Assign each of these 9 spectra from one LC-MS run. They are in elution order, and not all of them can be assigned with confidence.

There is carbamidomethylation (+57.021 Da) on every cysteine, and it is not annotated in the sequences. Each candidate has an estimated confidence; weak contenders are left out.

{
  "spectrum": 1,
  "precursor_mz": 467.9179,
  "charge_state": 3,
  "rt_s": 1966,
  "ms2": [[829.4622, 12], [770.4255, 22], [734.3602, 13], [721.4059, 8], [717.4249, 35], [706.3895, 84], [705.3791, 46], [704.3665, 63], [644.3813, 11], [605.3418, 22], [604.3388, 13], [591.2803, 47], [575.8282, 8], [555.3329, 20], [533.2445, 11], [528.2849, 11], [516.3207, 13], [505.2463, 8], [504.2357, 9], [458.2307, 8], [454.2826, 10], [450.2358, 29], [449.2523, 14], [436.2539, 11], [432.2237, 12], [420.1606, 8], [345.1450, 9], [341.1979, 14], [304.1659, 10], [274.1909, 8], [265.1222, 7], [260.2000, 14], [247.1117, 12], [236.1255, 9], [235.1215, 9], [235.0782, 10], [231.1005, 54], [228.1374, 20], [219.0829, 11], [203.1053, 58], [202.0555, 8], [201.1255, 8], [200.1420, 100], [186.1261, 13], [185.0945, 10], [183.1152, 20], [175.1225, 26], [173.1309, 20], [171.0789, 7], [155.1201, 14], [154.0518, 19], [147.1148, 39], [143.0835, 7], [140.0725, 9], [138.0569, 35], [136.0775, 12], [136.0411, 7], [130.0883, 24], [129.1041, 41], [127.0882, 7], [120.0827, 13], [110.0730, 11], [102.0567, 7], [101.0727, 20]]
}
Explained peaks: y(1) = 147.1148, y(3) = 341.1979, y(4) = 454.2826, y(5) = 555.3329, y(7) = 770.4255, b(2) = 235.0782, b(4) = 420.1606, b(5) = 533.2445, y(1)-H2O = 129.1041, y(1)-NH3 = 130.0883, y(11)-NH3(2+) = 575.8282, b(2)-CH4SO = 171.0789, imm. Q = 101.0727, imm. H = 110.0730
Call: SM(+15.99)QGIVSQTIGHK
Confidence: fairly confident, 90%
Close rivals: none close
Formula: C58H100N18O20S; Mass error: +16.9 ppm; Protein match: Ribonuclease R (rnr, A0AAW9JXW4); Position in protein: 206-218; Organism: Carnobacterium maltaromaticum

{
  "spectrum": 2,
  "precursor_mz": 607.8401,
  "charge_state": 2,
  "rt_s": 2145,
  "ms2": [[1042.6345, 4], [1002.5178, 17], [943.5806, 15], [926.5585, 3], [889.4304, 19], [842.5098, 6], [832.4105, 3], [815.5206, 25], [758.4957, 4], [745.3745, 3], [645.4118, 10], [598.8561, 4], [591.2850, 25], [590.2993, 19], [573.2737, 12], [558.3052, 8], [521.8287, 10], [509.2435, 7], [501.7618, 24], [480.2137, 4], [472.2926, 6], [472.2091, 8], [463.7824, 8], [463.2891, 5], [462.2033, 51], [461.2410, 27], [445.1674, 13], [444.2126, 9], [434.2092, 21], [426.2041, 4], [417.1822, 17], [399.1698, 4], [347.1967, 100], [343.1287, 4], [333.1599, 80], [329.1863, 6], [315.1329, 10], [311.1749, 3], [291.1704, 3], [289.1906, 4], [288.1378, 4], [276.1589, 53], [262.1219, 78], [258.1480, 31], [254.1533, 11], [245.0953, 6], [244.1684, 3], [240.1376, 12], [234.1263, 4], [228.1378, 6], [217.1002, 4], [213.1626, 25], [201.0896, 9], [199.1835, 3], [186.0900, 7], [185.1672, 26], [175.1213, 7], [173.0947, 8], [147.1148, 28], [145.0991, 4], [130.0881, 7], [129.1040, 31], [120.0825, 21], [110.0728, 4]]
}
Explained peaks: y(1) = 147.1148, y(3) = 291.1704, y(5) = 509.2435, y(7) = 745.3745, y(8) = 832.4105, y(9) = 889.4304, y(10) = 1002.5178, y(10)(2+) = 501.7618, y(11)(2+) = 558.3052, b(2) = 213.1626, y(1)-H2O = 129.1040, y(1)-NH3 = 130.0881, y(6)-H2O = 590.2993, y(6)-NH3 = 591.2850, a(2) = 185.1672, int IGS-H2O = 240.1376, int IGS = 258.1480, imm. H = 110.0728
Call: VLIGSHVSMSGK
Confidence: fairly confident, 85%
Close rivals: VLLGSHVSMSGK - doubtful, 15%
Formula: C52H91N15O16S; Mass error: +13.8 ppm
Another precursor seems to contribute: ATVQGLTQLKR, 2+, precursor 607.87. Ions: b(2) = 173.0947, y(1) = 175.1213, y(5) = 645.4118, y(6) = 758.4957, y(7) = 815.5206, y(8) = 943.5806

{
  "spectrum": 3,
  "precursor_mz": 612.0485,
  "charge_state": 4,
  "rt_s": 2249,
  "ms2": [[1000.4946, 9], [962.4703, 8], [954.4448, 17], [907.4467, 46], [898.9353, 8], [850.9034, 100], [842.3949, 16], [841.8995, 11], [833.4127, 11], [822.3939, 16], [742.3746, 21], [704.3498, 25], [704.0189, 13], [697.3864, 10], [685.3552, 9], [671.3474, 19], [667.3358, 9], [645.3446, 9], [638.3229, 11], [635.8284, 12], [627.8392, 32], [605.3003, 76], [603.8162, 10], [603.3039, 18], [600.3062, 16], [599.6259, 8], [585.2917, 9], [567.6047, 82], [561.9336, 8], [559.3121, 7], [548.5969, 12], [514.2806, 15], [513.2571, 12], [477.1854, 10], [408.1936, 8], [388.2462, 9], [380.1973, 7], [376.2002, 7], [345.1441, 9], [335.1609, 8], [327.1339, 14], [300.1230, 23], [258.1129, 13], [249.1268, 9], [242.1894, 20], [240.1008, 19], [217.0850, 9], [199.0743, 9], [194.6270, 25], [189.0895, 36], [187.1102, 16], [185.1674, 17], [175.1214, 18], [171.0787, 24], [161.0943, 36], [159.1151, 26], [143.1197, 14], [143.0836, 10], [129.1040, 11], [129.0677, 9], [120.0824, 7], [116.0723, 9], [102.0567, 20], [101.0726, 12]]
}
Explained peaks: y(1) = 175.1214, y(3) = 388.2462, y(3)(2+) = 194.6270, y(10)(2+) = 559.3121, y(11)(2+) = 627.8392, y(12)(2+) = 685.3552, y(13)(2+) = 742.3746, y(14)(2+) = 822.3939, y(14)(3+) = 548.5969, y(15)(2+) = 850.9034, y(15)(3+) = 567.6047, y(16)(2+) = 907.4467, y(16)(3+) = 605.3003, y(17)(3+) = 638.3229, y(18)(2+) = 1000.4946, y(18)(3+) = 667.3358, b(2) = 189.0895, y(15)-H2O(2+) = 841.8995, y(15)-NH3(2+) = 842.3949, y(16)-NH3(2+) = 898.9353, b(2)-H2O = 171.0787, b(3)-H2O = 300.1230, a(2) = 161.0943, int SV-CO = 159.1151, int SV = 187.1102, int SE-H2O = 199.0743, int SE = 217.0850, int EQ-H2O = 240.1008, int EQ = 258.1129, int SEQ-H2O = 327.1339, int SEQ = 345.1441, imm. Q = 101.0726, imm. E = 102.0567
Call: TSEQSVIGCNDHTLVTEADGRR
Confidence: confident, 99%
Close rivals: none close
Formula: C97H161N33O39S; Mass error: +12.2 ppm

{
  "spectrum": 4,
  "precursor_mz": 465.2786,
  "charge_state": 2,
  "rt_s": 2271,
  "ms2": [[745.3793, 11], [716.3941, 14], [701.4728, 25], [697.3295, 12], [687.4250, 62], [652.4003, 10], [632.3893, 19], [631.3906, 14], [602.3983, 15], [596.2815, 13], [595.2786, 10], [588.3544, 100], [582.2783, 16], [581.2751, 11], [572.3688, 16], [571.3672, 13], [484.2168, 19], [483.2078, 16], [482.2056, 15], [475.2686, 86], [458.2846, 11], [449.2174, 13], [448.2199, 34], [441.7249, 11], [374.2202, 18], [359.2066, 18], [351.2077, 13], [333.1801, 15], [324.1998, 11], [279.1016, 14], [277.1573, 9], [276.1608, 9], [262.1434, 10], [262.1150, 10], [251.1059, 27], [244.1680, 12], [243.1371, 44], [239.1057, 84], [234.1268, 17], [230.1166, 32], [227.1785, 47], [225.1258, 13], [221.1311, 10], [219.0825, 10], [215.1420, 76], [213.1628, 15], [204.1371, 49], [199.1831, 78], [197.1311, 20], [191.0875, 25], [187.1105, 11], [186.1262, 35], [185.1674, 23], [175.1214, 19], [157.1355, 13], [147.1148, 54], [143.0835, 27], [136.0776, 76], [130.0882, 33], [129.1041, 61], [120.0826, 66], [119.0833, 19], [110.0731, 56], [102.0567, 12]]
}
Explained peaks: y(1) = 147.1148, y(4) = 475.2686, y(5) = 588.3544, y(6) = 687.4250, b(2) = 243.1371, y(1)-H2O = 129.1041, y(1)-NH3 = 130.0882, b(2)-H2O = 225.1258, b(3)-H2O = 324.1998, a(1) = 102.0567, a(2) = 215.1420
Call: ELVIGDRK
Confidence: tentative, 45%
Close rivals: ELVLTQAR - doubtful, 25%
Another precursor seems to contribute: SQHEVLTFDADK, 3+, precursor 463.90. Ions: y(2) = 262.1434, y(3) = 333.1801, b(4) = 482.2056, b(5) = 581.2751, y(5) = 595.2786

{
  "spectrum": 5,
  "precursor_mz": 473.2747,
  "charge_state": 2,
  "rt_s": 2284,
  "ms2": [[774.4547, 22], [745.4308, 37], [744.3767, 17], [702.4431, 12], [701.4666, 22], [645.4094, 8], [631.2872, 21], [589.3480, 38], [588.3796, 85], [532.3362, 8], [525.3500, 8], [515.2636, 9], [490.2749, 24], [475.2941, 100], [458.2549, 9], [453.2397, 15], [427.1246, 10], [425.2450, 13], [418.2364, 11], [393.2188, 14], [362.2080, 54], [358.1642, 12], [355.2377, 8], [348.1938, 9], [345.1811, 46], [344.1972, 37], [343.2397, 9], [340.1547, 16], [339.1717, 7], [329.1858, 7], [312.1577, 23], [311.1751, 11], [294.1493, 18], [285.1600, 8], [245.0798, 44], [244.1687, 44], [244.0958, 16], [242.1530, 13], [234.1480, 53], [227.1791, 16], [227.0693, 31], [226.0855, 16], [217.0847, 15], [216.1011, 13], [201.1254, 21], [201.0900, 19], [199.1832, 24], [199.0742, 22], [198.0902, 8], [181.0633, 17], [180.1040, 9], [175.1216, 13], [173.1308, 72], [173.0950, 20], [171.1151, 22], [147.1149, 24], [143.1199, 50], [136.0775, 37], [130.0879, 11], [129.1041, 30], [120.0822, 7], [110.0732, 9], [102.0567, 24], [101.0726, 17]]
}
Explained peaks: y(1) = 147.1149, y(2) = 234.1480, y(3) = 362.2080, y(4) = 475.2941, y(5) = 588.3796, y(6) = 701.4666, b(2) = 245.0798, b(3) = 358.1642, y(1)-H2O = 129.1041, y(1)-NH3 = 130.0879, y(3)-H2O = 344.1972, y(3)-NH3 = 345.1811, b(2)-H2O = 227.0693, b(3)-H2O = 340.1547, b(4)-H2O = 453.2397, a(1) = 102.0567, a(2) = 217.0847, int QS-H2O = 198.0902, int IL-CO = 199.1832, int QS = 216.1011, int IL = 227.1791, int IQ = 242.1530, int IQS-H2O = 311.1751, int IQS = 329.1858, int LIQ = 355.2377, imm. Q = 101.0726
Call: EDILIQSK
Confidence: confident, 99%
Close rivals: none close
Formula: C41H72N10O15; Mass error: +17.9 ppm

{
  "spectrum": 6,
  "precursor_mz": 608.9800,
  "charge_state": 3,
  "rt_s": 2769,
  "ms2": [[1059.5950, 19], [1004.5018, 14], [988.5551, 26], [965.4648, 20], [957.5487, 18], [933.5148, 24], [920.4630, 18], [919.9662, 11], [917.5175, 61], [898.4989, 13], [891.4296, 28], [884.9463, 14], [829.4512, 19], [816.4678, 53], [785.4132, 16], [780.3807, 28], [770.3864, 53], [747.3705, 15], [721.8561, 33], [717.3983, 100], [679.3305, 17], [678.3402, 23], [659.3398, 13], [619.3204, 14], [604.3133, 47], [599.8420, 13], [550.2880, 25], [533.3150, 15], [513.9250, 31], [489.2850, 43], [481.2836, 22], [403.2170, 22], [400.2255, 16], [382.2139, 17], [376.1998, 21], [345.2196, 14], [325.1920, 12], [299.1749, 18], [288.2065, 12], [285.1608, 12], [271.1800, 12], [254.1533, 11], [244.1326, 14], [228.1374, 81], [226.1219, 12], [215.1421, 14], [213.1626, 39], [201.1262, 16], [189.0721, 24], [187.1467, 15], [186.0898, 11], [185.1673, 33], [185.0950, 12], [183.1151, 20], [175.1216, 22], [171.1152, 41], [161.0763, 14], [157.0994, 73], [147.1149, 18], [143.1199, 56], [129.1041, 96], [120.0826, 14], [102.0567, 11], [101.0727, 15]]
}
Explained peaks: y(1) = 175.1216, y(3) = 403.2170, y(4) = 550.2880, y(5) = 679.3305, y(6) = 780.3807, y(8) = 965.4648, b(5) = 619.3204, imm. Q = 101.0727, imm. E = 102.0567, imm. F = 120.0826
Call: M(+15.99)KETLQLGQTEFPMR
Confidence: fairly confident, 90%
Close rivals: none close
Formula: C78H129N21O25S2; Mass error: +14.9 ppm; Protein match: Isoleucine--tRNA ligase (ileS, A0AAW9KAK8); Position in protein: 3-17; Organism: Carnobacterium maltaromaticum
Another precursor seems to contribute: GVAATVIDISNR, 2+, precursor 608.35. Ions: b(2) = 157.0994, b(3) = 228.1374, b(4) = 299.1749, y(3) = 376.1998, b(5) = 400.2255, y(4) = 489.2850, y(5) = 604.3133, y(6) = 717.3983, y(7) = 816.4678, y(8) = 917.5175, y(9) = 988.5551, y(10) = 1059.5950

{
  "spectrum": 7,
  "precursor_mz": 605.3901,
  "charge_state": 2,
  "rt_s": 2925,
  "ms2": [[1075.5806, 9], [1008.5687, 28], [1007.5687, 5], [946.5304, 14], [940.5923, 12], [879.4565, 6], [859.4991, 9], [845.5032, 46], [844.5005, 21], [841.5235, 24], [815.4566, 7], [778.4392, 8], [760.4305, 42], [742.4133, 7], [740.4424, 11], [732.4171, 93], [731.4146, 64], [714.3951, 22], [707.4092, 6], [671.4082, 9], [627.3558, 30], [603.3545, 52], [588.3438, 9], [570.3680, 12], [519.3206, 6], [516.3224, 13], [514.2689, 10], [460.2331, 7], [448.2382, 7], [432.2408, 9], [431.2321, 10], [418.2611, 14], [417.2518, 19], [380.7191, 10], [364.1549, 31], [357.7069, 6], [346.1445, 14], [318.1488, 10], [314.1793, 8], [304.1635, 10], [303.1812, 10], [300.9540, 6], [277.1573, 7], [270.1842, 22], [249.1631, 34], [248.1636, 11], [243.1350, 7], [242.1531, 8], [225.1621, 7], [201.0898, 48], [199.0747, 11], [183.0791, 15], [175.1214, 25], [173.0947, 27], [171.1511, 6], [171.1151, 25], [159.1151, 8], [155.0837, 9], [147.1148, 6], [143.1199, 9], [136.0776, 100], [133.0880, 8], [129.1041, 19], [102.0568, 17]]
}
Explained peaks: y(1) = 147.1148, y(5) = 570.3680, y(8) = 841.5235, y(9) = 940.5923, b(2) = 171.1151, b(3) = 270.1842, y(1)-H2O = 129.1041, a(2) = 143.1199
Call: VAVVGITPIVNK
Confidence: fairly confident, 90%
Close rivals: none close
Formula: C56H100N14O15; Mass error: +13.5 ppm

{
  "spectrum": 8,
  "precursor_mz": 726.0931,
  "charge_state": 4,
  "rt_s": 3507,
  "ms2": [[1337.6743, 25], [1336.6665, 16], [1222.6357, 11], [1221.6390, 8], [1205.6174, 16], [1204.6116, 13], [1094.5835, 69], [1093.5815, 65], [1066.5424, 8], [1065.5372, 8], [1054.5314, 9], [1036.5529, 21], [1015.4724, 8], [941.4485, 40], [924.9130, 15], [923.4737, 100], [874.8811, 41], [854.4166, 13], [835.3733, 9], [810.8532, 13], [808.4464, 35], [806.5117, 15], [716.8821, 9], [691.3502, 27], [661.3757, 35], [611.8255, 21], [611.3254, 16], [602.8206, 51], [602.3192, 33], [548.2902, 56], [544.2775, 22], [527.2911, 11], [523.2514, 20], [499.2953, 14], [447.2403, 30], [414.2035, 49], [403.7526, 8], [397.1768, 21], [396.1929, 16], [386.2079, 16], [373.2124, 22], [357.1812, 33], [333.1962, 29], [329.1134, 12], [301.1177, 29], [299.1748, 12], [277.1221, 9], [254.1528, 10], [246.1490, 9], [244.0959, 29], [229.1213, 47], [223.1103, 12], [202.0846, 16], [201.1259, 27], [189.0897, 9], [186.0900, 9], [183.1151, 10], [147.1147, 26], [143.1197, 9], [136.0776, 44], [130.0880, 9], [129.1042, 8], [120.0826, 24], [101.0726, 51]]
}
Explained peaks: y(1) = 147.1147, y(3) = 373.2124, y(5) = 544.2775, y(6) = 691.3502, y(7) = 854.4166, y(8) = 941.4485, y(9) = 1054.5314, b(14)(2+) = 810.8532, b(15)(2+) = 874.8811, y(1)-H2O = 129.1042, y(1)-NH3 = 130.0880, b(18)-H2O(2+) = 1015.4724, a(2) = 189.0897, imm. Q = 101.0726, imm. F = 120.0826, imm. Y = 136.0776
Call: DTSYLYGHGCHTIDQVLSYFGNPEK
Confidence: fairly confident, 90%
Close rivals: none close
Formula: C129H185N33O42S; Mass error: +12.3 ppm; Protein match: Gfo/Idh/MocA family oxidoreductase (RAK27_04120, A0AAW9JN43); Position in protein: 167-191; Organism: Carnobacterium maltaromaticum
Another precursor seems to contribute: IDQGIDFLTNWK, 2+, precursor 725.38. Ions: b(2) = 229.1213, y(2) = 333.1962, b(3) = 357.1812, b(4) = 414.2035, y(3) = 447.2403, b(5) = 527.2911, y(4) = 548.2902, y(5) = 661.3757, y(6) = 808.4464, y(7) = 923.4737, y(8) = 1036.5529, y(9) = 1093.5815, y(10) = 1221.6390, y(11) = 1336.6665

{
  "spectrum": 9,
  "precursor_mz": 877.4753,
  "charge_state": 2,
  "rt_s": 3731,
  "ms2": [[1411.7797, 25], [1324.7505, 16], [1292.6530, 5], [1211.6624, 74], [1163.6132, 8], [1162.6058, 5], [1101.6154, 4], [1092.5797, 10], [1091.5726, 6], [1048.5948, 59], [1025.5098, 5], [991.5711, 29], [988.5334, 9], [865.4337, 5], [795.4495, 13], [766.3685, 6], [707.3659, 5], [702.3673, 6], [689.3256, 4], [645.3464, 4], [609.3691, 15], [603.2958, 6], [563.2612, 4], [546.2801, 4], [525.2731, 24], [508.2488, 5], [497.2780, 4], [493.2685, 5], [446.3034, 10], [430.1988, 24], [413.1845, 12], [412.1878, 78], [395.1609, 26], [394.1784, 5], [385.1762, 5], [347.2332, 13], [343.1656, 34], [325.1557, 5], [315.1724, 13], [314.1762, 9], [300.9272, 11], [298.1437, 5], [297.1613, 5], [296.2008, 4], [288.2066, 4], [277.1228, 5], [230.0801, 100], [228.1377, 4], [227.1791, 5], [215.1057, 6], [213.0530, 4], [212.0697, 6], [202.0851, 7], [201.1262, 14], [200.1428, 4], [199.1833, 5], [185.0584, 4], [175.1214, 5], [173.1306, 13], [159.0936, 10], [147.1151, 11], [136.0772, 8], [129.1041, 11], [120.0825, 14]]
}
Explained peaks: y(1) = 147.1151, y(3) = 347.2332, y(4) = 446.3034, y(5) = 609.3691, y(6) = 795.4495, y(8) = 991.5711, y(9) = 1048.5948, y(10) = 1211.6624, y(11) = 1324.7505, y(12) = 1411.7797, b(2) = 230.0801, b(3) = 343.1656, b(4) = 430.1988, y(1)-H2O = 129.1041, b(2)-H2O = 212.0697, b(2)-NH3 = 213.0530, b(3)-H2O = 325.1557, b(4)-H2O = 412.1878, b(5)-H2O = 525.2731, b(6)-NH3 = 689.3256, a(2) = 202.0851, a(3) = 315.1724, int LS-CO = 173.1306, int NL-CO = 200.1428, int LS = 201.1262, int NL = 228.1377, int PVWY = 546.2801, int PVWYV = 645.3464, imm. Y = 136.0772, imm. W = 159.0936
Call: DNLSIYGPVWYVSLK
Confidence: confident, 99%
Close rivals: none close
Formula: C84H124N18O23; Mass error: +15.6 ppm; Protein match: Two-component system regulatory protein YycI (yycI, A0AAW9K238); Position in protein: 241-255; Organism: Carnobacterium maltaromaticum
Another precursor seems to contribute: VDVFEAGDIVDVTGTSK, 2+, precursor 876.45. Ions: b(2) = 215.1057, b(3) = 314.1762, y(5) = 493.2685, y(7) = 707.3659, y(11) = 1091.5726, y(12) = 1162.6058

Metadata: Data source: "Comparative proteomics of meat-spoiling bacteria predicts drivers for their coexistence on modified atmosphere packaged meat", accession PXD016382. Experimental condition: material: bacterial cells; medium: meat simulation medium; time: exponential growth phase. The peptides come from proteins digested with trypsin. The measurements used Q Exactive HF-X as the mass spectrometer and HCD for fragmentation.